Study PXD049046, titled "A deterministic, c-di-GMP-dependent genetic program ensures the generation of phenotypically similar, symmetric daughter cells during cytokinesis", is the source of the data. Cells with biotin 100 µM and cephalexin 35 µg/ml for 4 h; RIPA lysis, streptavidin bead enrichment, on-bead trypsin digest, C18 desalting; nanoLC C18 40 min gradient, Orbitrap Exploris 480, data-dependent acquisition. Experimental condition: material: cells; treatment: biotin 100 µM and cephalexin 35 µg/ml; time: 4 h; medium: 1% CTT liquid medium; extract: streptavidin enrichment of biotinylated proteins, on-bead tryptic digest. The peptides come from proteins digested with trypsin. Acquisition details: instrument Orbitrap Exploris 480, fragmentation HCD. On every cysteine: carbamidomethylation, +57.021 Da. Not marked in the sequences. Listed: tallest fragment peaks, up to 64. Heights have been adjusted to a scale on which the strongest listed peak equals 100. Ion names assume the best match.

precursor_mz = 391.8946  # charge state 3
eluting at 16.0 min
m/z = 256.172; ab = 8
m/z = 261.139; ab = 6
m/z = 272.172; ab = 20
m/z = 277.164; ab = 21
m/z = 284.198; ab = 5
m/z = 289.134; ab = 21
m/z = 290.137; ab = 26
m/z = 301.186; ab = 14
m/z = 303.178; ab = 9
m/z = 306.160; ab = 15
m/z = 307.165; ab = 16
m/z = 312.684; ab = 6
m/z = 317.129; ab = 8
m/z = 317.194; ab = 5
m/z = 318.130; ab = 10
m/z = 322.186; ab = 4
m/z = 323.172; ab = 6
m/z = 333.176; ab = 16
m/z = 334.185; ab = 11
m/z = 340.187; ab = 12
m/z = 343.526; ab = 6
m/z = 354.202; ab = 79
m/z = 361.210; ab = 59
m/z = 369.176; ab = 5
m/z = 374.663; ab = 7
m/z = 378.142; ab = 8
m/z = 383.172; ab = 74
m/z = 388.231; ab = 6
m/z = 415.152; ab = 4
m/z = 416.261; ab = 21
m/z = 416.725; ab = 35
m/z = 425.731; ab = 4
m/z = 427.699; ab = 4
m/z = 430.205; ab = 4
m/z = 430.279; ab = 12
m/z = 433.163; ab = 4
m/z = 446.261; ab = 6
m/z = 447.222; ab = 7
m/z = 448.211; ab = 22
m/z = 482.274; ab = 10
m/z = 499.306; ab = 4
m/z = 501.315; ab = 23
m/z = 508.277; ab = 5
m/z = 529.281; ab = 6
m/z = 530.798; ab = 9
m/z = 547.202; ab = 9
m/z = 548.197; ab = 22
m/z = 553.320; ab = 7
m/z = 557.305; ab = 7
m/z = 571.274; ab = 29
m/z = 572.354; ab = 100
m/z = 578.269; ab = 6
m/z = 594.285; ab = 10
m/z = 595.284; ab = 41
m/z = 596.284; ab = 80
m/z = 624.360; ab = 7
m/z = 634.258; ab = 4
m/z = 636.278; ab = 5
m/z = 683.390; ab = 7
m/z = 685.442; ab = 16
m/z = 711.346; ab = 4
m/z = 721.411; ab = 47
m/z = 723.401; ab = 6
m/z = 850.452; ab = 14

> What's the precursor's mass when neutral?
1172.662 Da [(m/z − 1.00728) × 3].

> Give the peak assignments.
303.178 y2 +QR | 416.261 y3 +I | 553.320 y4 +H | 277.164 y4^2 | 624.360 y5 +A | 312.684 y5^2 | 721.411 y6 +P | 361.210 y6^2 | 850.452 y7 +E | 425.731 y7^2 | 482.274 y8^2 +L | 530.798 y9^2 +P | 354.202 y9^3 | 416.725 y7-H2O^2 | 322.186 AHI internal | 340.187 PLE internal | 508.277 PLEPA internal

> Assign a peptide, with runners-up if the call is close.
LPLEPAHIQR
Confidence: almost certain